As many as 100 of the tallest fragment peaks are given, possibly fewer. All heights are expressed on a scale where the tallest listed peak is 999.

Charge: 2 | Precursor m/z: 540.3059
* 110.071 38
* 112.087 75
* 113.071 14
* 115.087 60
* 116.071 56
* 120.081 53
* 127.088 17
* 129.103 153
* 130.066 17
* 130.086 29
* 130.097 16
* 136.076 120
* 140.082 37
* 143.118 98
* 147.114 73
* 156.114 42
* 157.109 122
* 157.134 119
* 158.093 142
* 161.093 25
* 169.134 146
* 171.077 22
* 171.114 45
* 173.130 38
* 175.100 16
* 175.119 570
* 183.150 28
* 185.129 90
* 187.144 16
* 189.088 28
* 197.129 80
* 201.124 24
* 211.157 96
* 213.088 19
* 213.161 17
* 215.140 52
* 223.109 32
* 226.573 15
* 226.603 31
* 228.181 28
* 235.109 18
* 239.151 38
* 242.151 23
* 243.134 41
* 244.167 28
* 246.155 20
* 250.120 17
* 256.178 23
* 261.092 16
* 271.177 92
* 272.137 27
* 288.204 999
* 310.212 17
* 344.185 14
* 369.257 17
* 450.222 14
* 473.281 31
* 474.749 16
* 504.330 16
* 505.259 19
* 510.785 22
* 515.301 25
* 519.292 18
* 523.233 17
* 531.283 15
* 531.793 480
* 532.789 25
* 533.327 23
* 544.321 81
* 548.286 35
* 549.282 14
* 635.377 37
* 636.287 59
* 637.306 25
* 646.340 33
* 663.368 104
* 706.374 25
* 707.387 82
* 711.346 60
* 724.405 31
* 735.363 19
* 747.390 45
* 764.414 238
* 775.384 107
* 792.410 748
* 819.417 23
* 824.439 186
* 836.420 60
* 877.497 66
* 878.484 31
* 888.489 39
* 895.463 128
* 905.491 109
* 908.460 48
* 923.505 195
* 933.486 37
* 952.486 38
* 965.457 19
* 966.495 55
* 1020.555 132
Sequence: RVLYMEIR
Chance of being right: 0.99
Mods: none
Molecular formula: C48H82N14O12S
Monoisotopic mass: 1078.5957 Da
Mass error: +1.4 ppm
Share of listed intensity explained: 61%
Cleavages seen: 7 of 7
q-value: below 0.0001
Organism: Arabidopsis thaliana
Observed mass: 1078.597 Da
Residues whose order the peaks leave open: none
Peak assignments:
175.119 → y1
288.204 → y2
548.286 → y4
711.346 → y5
824.439 → y6
923.505 → y7
256.178 → b2
369.257 → b3
663.368 → b5
792.410 → b6
905.491 → b7
157.109 → y1-H2O
158.093 → y1-NH3
271.177 → y2-NH3
239.151 → b2-NH3
515.301 → b4-NH3
646.340 → b5-NH3
775.384 → b6-NH3
228.181 → a2
764.414 → a6
877.497 → a7
531.793 → prec-NH3^2
213.161 → VL internal
215.140 → EI-CO internal
243.134 → EI internal
261.092 → ME internal
112.087 → immonium R-NH3
136.076 → immonium Y

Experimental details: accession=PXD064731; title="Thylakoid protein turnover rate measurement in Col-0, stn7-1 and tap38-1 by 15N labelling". Taxon: Arabidopsis thaliana. Sample conditions: strain: Col-0; genotype: wild type; treatment: 15N metabolic labelling. Digestion enzyme: trypsin. MS instrument: Orbitrap Exploris 240 | fragmentation: HCD.